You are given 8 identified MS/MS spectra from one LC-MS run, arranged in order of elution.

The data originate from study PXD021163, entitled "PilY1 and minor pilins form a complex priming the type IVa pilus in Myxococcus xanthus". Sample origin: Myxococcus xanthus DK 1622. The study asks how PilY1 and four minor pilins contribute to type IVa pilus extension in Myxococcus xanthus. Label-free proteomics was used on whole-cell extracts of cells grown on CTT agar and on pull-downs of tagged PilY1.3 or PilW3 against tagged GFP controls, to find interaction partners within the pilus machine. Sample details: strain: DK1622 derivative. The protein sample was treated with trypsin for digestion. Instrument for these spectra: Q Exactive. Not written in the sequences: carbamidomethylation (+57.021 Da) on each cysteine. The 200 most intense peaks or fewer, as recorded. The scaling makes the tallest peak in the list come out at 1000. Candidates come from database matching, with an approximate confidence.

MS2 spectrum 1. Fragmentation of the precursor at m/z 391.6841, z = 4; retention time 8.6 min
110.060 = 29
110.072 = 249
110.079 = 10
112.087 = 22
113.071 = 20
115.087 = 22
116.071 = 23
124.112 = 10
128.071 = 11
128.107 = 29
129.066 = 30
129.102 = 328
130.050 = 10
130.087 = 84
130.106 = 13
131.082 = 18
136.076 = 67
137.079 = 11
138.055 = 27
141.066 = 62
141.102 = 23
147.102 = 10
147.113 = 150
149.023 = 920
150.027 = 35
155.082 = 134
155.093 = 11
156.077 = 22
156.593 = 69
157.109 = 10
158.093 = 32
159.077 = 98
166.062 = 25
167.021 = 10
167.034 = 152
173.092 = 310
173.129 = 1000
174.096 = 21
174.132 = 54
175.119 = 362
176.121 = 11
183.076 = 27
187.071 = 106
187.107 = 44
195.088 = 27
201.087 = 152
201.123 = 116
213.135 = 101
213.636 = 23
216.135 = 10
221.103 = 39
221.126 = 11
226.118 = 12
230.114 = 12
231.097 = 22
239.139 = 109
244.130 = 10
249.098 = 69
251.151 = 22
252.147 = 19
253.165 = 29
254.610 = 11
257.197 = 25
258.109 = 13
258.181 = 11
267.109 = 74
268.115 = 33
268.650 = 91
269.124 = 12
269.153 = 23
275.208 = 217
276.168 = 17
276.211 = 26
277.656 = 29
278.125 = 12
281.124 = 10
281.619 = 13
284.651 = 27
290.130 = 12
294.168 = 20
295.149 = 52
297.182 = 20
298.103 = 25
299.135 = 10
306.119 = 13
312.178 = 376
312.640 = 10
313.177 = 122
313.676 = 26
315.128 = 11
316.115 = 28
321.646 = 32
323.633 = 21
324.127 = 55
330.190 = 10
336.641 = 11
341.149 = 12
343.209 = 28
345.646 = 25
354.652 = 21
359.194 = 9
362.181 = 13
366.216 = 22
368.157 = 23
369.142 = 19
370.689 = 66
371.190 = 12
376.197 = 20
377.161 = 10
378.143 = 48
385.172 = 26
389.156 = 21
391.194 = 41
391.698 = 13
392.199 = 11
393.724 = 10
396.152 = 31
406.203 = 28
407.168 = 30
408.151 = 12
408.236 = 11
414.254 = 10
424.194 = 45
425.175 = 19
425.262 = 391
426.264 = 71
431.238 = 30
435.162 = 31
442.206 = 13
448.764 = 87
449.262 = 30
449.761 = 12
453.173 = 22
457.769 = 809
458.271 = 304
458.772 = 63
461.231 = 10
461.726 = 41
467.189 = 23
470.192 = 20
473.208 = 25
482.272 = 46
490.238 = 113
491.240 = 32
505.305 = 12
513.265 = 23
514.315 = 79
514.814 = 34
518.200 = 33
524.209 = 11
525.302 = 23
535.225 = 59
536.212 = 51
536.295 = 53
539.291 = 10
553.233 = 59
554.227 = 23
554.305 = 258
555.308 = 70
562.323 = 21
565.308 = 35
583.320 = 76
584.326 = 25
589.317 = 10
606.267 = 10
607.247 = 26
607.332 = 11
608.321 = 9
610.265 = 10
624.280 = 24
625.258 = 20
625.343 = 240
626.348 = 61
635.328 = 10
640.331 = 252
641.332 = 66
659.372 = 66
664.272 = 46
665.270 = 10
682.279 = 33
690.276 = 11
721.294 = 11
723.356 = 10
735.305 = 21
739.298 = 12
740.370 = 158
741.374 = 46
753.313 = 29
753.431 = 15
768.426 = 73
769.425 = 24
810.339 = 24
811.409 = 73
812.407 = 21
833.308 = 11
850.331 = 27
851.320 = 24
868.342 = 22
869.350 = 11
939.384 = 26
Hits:
#1 AEEHGTQADAEIHR (prob. 0.99)
Fragment ions: y1 = 175.119, y2 = 312.178, y2 2+ = 156.593, y3 = 425.262, y3 2+ = 213.135, y4 = 554.305, y4 2+ = 277.656, y5 = 625.343, y5 2+ = 313.177, y6 = 740.370, y6 2+ = 370.689, y7 = 811.409, y7 2+ = 406.203, b2 = 201.087, b4 = 467.189, b5 = 524.209, b6 = 625.258, b7 = 753.313, b7 2+ = 377.161, b9 = 939.384, b9 2+ = 470.192, y1-H2O = 157.109, y1-NH3 = 158.093, y2-H2O = 294.168, y2-NH3 = 295.149, y3-NH3 = 408.236, y4-H2O = 536.295, y4-H2O 2+ = 268.650, y5-H2O = 607.332, y5-NH3 = 608.321, y8-H2O 2+ = 461.231, y8-NH3 2+ = 461.726, b2-H2O = 183.076, b6-H2O = 607.247, b7-H2O = 735.305, b7-H2O 2+ = 368.157, a2 = 173.092, int(ADA) = 258.109, int(DAE-H2O) = 298.103, int(QAD) = 315.128, int(DAE) = 316.115, int(EEH-H2O) = 378.143, int(EEH) = 396.152, int(HGTQ) = 424.194, int(EHGT) = 425.175, int(EEHG) = 453.173, imm(H) = 110.072, imm(R-NH3) = 112.087, a2 isotope = 174.096, y1 isotope = 176.121, y3 2+ isotope = 213.636, y4-H2O 2+ isotope = 269.153, y5 2+ isotope = 313.676, y6 2+ isotope = 371.190, y3 isotope = 426.264, y4 isotope = 555.308, y5 isotope = 626.348, y6 isotope = 741.374, y7 isotope = 812.407

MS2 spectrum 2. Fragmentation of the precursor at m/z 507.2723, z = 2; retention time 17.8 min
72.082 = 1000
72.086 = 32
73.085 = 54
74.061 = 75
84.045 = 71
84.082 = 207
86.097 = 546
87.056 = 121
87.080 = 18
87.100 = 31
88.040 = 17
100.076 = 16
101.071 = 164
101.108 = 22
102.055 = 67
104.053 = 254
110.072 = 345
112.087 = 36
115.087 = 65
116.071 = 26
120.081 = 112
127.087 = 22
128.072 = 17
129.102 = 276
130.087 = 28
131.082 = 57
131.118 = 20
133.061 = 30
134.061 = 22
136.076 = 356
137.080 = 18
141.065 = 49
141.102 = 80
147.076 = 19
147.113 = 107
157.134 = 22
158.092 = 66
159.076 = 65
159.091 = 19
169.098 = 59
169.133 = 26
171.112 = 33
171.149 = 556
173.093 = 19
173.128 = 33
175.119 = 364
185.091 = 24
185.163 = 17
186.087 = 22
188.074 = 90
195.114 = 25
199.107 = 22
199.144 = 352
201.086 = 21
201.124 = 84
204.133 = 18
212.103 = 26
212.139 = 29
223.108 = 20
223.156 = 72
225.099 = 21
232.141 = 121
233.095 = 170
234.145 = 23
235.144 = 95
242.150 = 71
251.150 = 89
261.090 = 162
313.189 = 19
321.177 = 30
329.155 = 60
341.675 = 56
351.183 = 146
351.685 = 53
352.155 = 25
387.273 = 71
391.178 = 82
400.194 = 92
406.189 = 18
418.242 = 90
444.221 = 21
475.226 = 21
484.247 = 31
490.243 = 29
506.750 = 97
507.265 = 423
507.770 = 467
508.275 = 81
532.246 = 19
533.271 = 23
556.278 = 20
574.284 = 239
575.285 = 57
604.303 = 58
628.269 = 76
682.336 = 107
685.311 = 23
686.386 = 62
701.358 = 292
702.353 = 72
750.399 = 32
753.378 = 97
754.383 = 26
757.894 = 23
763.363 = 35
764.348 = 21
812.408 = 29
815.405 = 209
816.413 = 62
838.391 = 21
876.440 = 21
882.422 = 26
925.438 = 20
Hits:
#1 VVNPADGSVR (prob. 0.99)
Fragment ions: y1 = 175.119, y4 = 418.242, y5 = 533.271, y6 = 604.303, y7 = 701.358, y7 2+ = 351.183, y8 = 815.405, b2 = 199.144, b3 = 313.189, y1-NH3 = 158.092, a2 = 171.149, imm(V) = 72.082, imm(N) = 87.056, imm(D) = 88.040, imm(R-NH3) = 112.087, imm(V) isotope = 73.085, y7 2+ isotope = 351.685, y8 isotope = 816.413

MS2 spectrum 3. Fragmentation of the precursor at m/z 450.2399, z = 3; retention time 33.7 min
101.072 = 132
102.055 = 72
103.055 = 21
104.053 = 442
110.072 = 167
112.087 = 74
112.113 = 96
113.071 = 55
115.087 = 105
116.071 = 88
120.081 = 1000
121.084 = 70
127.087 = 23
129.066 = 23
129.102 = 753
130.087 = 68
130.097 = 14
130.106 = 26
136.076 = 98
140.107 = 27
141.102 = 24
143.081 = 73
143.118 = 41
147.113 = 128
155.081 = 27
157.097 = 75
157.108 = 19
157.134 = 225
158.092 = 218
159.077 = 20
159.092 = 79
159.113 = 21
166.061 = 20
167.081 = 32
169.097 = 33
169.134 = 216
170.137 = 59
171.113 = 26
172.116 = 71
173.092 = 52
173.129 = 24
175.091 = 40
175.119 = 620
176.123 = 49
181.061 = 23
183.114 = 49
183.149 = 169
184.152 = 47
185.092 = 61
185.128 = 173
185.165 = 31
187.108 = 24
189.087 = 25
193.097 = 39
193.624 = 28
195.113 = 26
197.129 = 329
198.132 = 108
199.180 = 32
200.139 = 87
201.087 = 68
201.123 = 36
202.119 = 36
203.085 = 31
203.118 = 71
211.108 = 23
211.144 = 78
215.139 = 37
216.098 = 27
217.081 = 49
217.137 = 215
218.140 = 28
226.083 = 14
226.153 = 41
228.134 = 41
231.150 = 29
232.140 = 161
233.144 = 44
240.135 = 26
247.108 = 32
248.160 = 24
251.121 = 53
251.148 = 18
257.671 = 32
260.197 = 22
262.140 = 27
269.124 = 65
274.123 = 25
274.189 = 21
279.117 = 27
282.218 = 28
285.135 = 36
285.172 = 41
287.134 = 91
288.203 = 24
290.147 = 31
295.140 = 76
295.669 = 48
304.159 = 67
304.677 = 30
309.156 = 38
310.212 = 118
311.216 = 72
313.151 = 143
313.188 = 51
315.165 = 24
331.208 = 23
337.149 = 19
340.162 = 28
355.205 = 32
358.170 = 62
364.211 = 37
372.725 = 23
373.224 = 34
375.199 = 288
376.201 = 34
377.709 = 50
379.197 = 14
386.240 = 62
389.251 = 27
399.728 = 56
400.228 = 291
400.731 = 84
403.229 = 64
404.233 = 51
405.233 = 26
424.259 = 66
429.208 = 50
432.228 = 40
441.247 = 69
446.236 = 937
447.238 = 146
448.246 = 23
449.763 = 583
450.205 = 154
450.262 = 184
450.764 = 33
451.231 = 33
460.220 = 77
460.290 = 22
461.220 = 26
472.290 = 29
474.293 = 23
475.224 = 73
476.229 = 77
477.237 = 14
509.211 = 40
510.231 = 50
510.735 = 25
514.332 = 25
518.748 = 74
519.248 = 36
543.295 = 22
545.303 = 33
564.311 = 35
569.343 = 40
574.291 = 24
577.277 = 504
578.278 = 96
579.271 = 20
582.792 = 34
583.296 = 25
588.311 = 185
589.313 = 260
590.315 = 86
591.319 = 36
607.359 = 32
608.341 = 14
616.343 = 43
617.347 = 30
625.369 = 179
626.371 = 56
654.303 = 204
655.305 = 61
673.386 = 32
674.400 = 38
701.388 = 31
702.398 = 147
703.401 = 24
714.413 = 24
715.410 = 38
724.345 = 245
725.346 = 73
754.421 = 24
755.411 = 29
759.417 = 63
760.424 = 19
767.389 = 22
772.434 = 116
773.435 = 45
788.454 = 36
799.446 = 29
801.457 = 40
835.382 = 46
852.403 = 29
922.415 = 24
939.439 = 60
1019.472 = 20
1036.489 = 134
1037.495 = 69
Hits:
#1 LAKPSQFMAAER (prob. 0.99)
Fragment ions: y1 = 175.119, y2 = 304.159, y3 = 375.199, y4 = 446.236, y5 = 577.277, y6 = 724.345, y7 = 852.403, y8 = 939.439, y9 = 1036.489, y9 2+ = 518.748, y10 2+ = 582.792, b2 = 185.128, b6 = 625.369, b6 2+ = 313.188, b7 = 772.434, y1-H2O = 157.108, y1-NH3 = 158.092, y2-NH3 = 287.134, y3-NH3 = 358.170, y4-NH3 = 429.208, y7-NH3 = 835.382, y8-NH3 = 922.415, y9-NH3 2+ = 510.231, b4-NH3 2+ = 197.129, b6-H2O = 607.359, b6-NH3 = 608.341, b6-NH3 2+ = 304.677, b7-H2O = 754.421, b7-NH3 = 755.411, a2 = 157.134, int(AA-CO) = 115.087, int(AA) = 143.081, int(PS-CO) = 157.097, int(PS-H2O) = 167.081, int(AE-CO) = 173.092, int(MA-CO) = 175.091, int(PS) = 185.092, int(AK) = 200.139, int(AE) = 201.087, int(MA) = 203.085, int(SQ) = 216.098, int(KP) = 226.153, int(FM-CO) = 251.121, int(MAA) = 274.123, int(FM) = 279.117, int(PSQ-H2O) = 295.140, int(PSQ) = 313.151, int(KPSQ) = 441.247, int(PSQF) = 460.220, imm(Q) = 101.072, imm(E) = 102.055, imm(M) = 104.053, imm(R-NH3) = 112.087, imm(F) = 120.081, imm(F) isotope = 121.084, y1 isotope = 176.123, y3 isotope = 376.201, y4 isotope = 447.238, y4 2nd isotope = 448.246, int(PSQF) isotope = 461.220, y9-NH3 2+ isotope = 510.735, y9 2+ isotope = 519.248, y5 isotope = 578.278, y10 2+ isotope = 583.296, b6 isotope = 626.371, y6 isotope = 725.346, b7 isotope = 773.435, y9 isotope = 1037.495

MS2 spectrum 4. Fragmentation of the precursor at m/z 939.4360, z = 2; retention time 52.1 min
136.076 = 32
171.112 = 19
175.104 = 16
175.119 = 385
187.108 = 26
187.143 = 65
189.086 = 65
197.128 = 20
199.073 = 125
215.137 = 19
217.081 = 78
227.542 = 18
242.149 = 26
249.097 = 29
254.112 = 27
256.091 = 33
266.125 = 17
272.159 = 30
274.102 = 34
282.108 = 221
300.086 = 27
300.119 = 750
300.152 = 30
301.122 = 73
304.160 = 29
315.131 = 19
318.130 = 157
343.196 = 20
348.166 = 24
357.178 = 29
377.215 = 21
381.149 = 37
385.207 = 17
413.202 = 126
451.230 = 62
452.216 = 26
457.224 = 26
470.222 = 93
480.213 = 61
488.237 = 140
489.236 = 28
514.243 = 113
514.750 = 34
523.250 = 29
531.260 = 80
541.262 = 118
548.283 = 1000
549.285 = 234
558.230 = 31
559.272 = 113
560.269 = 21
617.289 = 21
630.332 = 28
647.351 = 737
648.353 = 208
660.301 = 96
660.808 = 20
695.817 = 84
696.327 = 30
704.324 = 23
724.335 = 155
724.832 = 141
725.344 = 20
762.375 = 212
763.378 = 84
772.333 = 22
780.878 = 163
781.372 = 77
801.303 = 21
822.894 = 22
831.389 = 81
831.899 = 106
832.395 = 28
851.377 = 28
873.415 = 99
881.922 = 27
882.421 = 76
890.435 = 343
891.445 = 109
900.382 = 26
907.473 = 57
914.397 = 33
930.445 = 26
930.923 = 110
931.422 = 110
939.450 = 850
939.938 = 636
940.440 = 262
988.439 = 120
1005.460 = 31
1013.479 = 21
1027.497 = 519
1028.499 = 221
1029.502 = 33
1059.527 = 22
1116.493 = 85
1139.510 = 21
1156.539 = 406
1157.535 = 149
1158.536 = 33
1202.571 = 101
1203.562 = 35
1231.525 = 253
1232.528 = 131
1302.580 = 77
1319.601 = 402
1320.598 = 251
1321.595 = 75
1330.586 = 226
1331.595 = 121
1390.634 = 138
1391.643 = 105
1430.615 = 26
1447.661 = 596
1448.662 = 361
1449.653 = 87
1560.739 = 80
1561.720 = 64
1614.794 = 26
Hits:
#1 DTTLGAYEHQDVPFER (prob. 0.99)
Fragment ions: y1 = 175.119, y2 = 304.160, y3 = 451.230, y4 = 548.283, y5 = 647.351, y6 = 762.375, y7 = 890.435, y8 = 1027.497, y8 2+ = 514.243, y9 = 1156.539, y10 = 1319.601, y10 2+ = 660.301, y11 = 1390.634, y11 2+ = 695.817, y12 = 1447.661, y12 2+ = 724.335, y13 = 1560.739, y13 2+ = 780.878, y14 2+ = 831.389, y15 2+ = 881.922, b2 = 217.081, b3 = 318.130, b5 = 488.237, b6 = 559.272, b8 = 851.377, b9 = 988.439, b10 = 1116.493, b11 = 1231.525, b12 = 1330.586, y4-NH3 = 531.260, y5-NH3 = 630.332, y7-NH3 = 873.415, y9-NH3 = 1139.510, y10-NH3 = 1302.580, y12-NH3 = 1430.615, y14-NH3 2+ = 822.894, b2-H2O = 199.073, b3-H2O = 300.119, b4-H2O = 413.202, b5-H2O = 470.222, b6-H2O = 541.262, b7-H2O = 704.324, a2 = 189.086, parent-NH3 2+ = 930.923, int(LG) = 171.112, int(TL-CO) = 187.143, int(VP) = 197.128, int(TL) = 215.137, int(LGA) = 242.149, int(HQ) = 266.125, int(TLG) = 272.159, int(TLGA) = 343.196, int(HQD) = 381.149, int(YEHQ) = 558.230, imm(Y) = 136.076, b3-H2O isotope = 301.122, b5 isotope = 489.236, y8 2+ isotope = 514.750, y4 isotope = 549.285, y5 isotope = 648.353, y10 2+ isotope = 660.808, y12 2+ isotope = 724.832, y6 isotope = 763.378, y7 isotope = 891.445, parent-NH3 2+ isotope = 931.422, y8 isotope = 1028.499, y8 2nd isotope = 1029.502, y9 isotope = 1157.535, y9 2nd isotope = 1158.536, b11 isotope = 1232.528, y10 isotope = 1320.598, y10 2nd isotope = 1321.595, b12 isotope = 1331.595, y11 isotope = 1391.643, y12 isotope = 1448.662, y12 2nd isotope = 1449.653

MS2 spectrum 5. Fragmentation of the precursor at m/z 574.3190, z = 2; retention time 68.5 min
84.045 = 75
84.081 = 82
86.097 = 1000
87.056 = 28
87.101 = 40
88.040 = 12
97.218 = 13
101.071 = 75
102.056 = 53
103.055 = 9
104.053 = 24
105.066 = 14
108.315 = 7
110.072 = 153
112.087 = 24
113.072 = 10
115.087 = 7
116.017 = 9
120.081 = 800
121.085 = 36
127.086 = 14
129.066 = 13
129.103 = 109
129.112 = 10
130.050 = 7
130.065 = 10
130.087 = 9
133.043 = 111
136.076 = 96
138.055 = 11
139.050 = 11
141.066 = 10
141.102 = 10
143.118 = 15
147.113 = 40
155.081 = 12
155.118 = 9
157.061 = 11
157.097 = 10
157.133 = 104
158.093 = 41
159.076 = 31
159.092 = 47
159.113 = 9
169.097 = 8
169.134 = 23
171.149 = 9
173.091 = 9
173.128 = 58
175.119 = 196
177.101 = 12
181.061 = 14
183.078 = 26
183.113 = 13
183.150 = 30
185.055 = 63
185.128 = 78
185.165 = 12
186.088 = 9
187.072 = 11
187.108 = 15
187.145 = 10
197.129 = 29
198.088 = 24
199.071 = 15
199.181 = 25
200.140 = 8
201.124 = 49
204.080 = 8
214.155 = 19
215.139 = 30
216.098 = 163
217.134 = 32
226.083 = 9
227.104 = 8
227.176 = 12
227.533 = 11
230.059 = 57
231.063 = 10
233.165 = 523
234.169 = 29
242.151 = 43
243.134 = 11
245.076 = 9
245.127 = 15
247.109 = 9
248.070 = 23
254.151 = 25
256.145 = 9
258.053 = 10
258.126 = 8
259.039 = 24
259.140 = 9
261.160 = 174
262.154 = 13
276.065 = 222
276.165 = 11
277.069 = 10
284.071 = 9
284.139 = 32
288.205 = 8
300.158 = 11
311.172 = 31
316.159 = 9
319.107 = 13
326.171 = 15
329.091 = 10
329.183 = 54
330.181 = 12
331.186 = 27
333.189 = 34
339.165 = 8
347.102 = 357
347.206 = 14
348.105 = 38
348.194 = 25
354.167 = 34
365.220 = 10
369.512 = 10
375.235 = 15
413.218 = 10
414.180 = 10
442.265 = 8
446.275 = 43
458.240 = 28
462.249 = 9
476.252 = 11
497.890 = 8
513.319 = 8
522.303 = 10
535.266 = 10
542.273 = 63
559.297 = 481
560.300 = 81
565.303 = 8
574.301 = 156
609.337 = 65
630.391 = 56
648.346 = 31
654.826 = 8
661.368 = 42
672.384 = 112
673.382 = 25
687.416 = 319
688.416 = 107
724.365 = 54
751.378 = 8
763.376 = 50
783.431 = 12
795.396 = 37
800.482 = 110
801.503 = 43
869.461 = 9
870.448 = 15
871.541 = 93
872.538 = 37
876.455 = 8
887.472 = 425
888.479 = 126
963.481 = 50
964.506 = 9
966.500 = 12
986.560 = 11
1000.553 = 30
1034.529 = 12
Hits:
#1 FLSQIPWTR (prob. 0.99)
Fragment ions: y1 = 175.119, y2 = 276.165, y3 = 462.249, y4 = 559.297, y5 = 672.384, y7 = 887.472, y8 = 1000.553, b2 = 261.160, b3 = 348.194, b4 = 476.252, y1-NH3 = 158.093, y2-NH3 = 259.140, y4-NH3 = 542.273, y7-H2O = 869.461, y7-NH3 = 870.448, b3-H2O = 330.181, b4-H2O = 458.240, a2 = 233.165, parent-H2O 2+ = 565.303, int(LS-CO) = 173.128, int(LS-H2O) = 183.113, int(SQ-H2O) = 198.088, int(LS) = 201.124, int(QI-CO) = 214.155, int(SQ) = 216.098, int(QI) = 242.151, int(PW-CO) = 256.145, int(PW) = 284.139, int(LSQ-H2O) = 311.172, int(LSQ) = 329.183, int(LSQI) = 442.265, imm(Q-NH3) = 84.045, imm(L/I) = 86.097, imm(Q) = 101.071, imm(R-NH3) = 112.087, imm(F) = 120.081, imm(R) = 129.112, imm(W) = 159.092, imm(L/I) isotope = 87.101, imm(F) isotope = 121.085, a2 isotope = 234.169, y4 isotope = 560.300, y5 isotope = 673.382, y7 isotope = 888.479

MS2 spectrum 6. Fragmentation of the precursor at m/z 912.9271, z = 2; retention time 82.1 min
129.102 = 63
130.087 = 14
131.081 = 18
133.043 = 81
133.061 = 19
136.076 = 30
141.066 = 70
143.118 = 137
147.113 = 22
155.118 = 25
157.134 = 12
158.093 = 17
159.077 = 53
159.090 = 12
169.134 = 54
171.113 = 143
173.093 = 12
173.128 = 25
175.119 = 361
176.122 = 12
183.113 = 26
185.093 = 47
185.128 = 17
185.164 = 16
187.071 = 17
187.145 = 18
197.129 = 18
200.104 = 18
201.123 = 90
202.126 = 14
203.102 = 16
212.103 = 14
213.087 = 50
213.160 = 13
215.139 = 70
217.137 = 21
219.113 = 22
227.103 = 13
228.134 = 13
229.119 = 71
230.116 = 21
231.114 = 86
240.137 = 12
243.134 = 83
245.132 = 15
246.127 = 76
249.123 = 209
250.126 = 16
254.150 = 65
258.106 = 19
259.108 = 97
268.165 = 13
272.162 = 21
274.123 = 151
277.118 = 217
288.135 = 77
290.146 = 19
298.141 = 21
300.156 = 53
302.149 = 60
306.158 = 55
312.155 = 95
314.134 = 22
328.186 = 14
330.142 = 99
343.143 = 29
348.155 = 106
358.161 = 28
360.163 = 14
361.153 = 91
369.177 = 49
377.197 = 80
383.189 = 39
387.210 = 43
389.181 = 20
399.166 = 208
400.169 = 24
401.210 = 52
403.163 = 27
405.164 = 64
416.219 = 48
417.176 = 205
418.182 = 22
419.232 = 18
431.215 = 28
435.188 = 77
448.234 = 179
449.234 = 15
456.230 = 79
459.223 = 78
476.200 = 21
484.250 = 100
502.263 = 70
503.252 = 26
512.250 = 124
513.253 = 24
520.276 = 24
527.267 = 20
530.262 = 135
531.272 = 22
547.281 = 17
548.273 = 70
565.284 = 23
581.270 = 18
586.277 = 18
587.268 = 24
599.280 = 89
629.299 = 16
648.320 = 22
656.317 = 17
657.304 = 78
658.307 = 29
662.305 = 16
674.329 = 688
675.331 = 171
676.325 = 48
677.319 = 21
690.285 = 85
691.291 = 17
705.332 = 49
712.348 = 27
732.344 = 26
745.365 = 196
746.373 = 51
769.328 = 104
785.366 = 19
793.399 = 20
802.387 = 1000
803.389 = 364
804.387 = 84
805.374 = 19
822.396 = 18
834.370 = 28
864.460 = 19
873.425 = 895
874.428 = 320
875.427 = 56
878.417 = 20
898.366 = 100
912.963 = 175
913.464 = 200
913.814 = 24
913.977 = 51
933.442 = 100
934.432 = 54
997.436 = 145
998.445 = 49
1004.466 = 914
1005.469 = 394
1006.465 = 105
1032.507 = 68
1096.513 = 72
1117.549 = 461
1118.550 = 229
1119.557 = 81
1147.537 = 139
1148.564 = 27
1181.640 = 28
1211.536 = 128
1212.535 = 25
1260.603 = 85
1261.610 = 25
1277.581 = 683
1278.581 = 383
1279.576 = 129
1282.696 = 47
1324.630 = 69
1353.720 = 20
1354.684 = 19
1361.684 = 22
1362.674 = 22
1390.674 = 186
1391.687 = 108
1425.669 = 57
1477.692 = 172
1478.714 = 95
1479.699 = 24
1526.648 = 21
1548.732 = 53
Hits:
#1 EFASLCLMAGAPEAAMR (prob. 0.99)
Fragment ions: y1 = 175.119, y2 = 306.158, y3 = 377.197, y4 = 448.234, y6 = 674.329, y7 = 745.365, y8 = 802.387, y9 = 873.425, y10 = 1004.466, y11 = 1117.549, y12 = 1277.581, y13 = 1390.674, y14 = 1477.692, y15 = 1548.732, b2 = 277.118, b3 = 348.155, b4 = 435.188, b5 = 548.273, y1-NH3 = 158.093, y6-H2O = 656.317, y6-NH3 = 657.304, y8-NH3 = 785.366, b2-H2O = 259.108, b3-H2O = 330.142, b4-H2O = 417.176, b5-H2O = 530.262, b6-H2O = 690.285, a2 = 249.123, a5 = 520.276, int(AS-CO) = 131.081, int(AS-H2O) = 141.066, int(AS) = 159.077, int(SL-CO) = 173.128, int(SL-H2O) = 183.113, int(AGA) = 200.104, int(SL) = 201.123, int(LM-CO) = 217.137, int(FA) = 219.113, int(PE) = 227.103, int(LM) = 245.132, int(LC-CO) = 246.127, int(ASL-H2O) = 254.150, int(ASL) = 272.162, int(LC) = 274.123, int(APE) = 298.141, int(SLC-H2O) = 343.143, int(SLC) = 361.153, int(APEA) = 369.177, int(EAAM) = 403.163, int(CLM) = 405.164, int(FASL) = 419.232, int(CLMA) = 476.200, imm(C(cam)) = 133.043, y1 isotope = 176.122, int(SL) isotope = 202.126, a2 isotope = 250.126, b4-H2O isotope = 418.182, y4 isotope = 449.234, y6-NH3 isotope = 658.307, y6 isotope = 675.331, b6-H2O isotope = 691.291, y7 isotope = 746.373, y8 isotope = 803.389, y8 2nd isotope = 804.387, y9 isotope = 874.428, y9 2nd isotope = 875.427, y10 isotope = 1005.469, y10 2nd isotope = 1006.465, y11 isotope = 1118.550, y11 2nd isotope = 1119.557, y12 isotope = 1278.581, y12 2nd isotope = 1279.576, y13 isotope = 1391.687
Probably mixed in: GLETTLDVVEGM[+15.9949]QFDR (2+), giving b2 = 171.113, y2 = 290.146, b3 = 300.156, y6 = 769.328, y8 = 997.436, y9 = 1096.513, y10 = 1211.536, y12 = 1425.669

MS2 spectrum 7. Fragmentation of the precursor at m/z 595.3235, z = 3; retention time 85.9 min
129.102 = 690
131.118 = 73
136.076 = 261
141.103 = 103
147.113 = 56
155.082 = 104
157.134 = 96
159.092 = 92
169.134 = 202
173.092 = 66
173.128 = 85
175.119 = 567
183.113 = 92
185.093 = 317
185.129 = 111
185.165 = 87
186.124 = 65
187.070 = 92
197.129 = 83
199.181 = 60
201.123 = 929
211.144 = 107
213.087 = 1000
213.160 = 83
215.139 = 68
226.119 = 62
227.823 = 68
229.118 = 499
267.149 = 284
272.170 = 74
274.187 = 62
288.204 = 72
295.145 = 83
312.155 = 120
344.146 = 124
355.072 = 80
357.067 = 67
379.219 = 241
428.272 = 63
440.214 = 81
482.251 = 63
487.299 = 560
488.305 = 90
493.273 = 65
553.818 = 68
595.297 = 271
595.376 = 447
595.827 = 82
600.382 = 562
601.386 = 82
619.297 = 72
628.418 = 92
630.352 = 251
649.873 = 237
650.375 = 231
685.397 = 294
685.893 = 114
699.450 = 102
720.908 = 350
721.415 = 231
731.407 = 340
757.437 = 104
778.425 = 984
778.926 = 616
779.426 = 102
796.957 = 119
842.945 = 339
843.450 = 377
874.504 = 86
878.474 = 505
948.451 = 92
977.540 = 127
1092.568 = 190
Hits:
#1 VEDAATVILDSIERPR (prob. 0.99)
Fragment ions: y1 = 175.119, y2 = 272.170, y3 = 428.272, y6 = 757.437, y6 2+ = 379.219, y8 2+ = 493.273, y11 2+ = 649.873, y12 2+ = 685.397, y13 2+ = 720.908, y14 2+ = 778.425, y15 2+ = 842.945, b2 = 229.118, b3 = 344.146, a2 = 201.123, y11 2+ isotope = 650.375, y12 2+ isotope = 685.893, y13 2+ isotope = 721.415, y14 2+ isotope = 778.926, y14 2+ 2nd isotope = 779.426, y15 2+ isotope = 843.450

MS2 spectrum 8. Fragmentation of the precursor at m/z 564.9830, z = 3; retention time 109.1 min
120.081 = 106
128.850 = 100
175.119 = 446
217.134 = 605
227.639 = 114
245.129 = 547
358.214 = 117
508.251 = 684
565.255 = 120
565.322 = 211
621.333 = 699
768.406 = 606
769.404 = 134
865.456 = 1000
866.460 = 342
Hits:
#1 VSLTALSGVPFIAFDR (prob. 0.90)
Fragment ions: y1 = 175.119, y4 = 508.251, y5 = 621.333, y6 = 768.406, y7 = 865.456, int(PF-CO) = 217.134, int(PF) = 245.129, int(PFI) = 358.214, imm(F) = 120.081, y6 isotope = 769.404, y7 isotope = 866.460